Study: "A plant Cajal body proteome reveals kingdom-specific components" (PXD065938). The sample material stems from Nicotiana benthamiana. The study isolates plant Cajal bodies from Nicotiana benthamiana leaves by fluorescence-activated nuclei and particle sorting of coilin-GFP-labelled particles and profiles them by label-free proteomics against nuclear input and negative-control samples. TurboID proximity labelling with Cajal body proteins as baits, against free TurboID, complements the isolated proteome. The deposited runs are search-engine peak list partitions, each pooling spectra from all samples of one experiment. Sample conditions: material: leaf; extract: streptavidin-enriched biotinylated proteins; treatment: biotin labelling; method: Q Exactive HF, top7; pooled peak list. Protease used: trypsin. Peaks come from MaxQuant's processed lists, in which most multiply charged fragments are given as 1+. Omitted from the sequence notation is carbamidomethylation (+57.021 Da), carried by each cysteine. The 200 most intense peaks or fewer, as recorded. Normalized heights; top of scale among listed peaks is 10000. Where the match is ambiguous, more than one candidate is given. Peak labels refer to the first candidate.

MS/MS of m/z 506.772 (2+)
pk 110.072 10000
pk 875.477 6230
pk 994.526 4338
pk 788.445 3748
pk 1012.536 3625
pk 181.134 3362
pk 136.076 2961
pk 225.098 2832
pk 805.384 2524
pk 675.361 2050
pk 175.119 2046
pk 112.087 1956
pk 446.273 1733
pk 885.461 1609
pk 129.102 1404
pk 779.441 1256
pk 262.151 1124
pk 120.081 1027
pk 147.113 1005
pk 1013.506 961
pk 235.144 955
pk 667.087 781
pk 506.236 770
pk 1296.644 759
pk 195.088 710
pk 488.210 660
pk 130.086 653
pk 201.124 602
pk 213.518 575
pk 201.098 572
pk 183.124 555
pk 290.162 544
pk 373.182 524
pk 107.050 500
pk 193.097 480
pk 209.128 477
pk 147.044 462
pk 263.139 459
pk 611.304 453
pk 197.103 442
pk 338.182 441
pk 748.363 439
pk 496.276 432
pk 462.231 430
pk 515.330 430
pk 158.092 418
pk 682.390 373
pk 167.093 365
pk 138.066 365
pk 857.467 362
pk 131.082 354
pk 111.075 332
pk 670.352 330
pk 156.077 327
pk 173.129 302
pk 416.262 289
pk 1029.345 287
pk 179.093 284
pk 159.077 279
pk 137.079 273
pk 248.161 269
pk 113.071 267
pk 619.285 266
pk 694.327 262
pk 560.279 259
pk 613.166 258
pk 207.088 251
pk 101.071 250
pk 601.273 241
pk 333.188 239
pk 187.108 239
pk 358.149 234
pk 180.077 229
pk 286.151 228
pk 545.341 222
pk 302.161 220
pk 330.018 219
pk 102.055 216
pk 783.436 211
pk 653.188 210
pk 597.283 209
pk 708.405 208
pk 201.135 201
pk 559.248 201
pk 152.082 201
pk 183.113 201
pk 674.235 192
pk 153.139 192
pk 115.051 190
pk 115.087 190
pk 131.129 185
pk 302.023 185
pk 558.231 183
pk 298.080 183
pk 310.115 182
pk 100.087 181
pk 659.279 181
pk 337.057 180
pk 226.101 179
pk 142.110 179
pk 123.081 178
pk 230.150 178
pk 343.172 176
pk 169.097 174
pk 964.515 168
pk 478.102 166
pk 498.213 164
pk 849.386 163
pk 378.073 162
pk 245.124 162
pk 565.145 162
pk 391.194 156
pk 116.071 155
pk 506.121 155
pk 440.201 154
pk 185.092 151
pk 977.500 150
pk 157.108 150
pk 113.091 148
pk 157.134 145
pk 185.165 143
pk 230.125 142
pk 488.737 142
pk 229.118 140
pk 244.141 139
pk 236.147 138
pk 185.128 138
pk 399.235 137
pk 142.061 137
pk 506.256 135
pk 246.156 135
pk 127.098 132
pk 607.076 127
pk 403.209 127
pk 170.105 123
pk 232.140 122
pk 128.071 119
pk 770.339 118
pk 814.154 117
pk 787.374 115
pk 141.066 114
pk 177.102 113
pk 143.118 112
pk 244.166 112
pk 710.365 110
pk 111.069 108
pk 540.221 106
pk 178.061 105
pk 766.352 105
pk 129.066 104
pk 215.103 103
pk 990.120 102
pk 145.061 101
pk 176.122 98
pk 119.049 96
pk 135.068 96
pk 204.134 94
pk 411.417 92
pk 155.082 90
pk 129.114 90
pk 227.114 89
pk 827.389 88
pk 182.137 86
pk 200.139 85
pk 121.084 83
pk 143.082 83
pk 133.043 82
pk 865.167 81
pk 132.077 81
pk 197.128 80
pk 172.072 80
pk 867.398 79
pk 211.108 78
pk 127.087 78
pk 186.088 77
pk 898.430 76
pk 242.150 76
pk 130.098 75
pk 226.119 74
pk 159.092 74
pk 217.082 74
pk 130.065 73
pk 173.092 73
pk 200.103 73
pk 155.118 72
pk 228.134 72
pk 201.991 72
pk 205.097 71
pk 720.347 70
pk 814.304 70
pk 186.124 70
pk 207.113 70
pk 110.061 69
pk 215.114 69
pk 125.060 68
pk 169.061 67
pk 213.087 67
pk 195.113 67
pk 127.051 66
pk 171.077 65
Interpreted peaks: 175.119 -> y1, 416.262 -> y3, 515.330 -> y4, 675.361 -> y5, 788.445 -> y6, 875.477 -> y7, 225.098 -> b2, 338.182 -> b3, 498.213 -> b4, 597.283 -> b5, 710.365 -> b6, 157.108 -> y1-H2O, 158.092 -> y1-NH3, 286.151 -> y2-NH3, 399.235 -> y3-NH3, 857.467 -> y7-H2O, 207.088 -> b2-H2O, 197.103 -> a2, 1012.536 -> p, 101.071 -> imm Q, 110.072 -> imm H, 112.087 -> imm R-NH3, 129.114 -> imm R, 133.043 -> imm C(cam), 111.075 -> imm H iso1, 113.091 -> imm R-NH3 iso1, 176.122 -> y1 iso1, 226.101 -> b2 iso1
Ranking:
1) HSICVLQR (0.99)
Molecular formula: C42H73N15O12S | Bond coverage: 7 of 7 | Precursor neutral mass: 1011.529 Da | Residues whose order the peaks leave open: none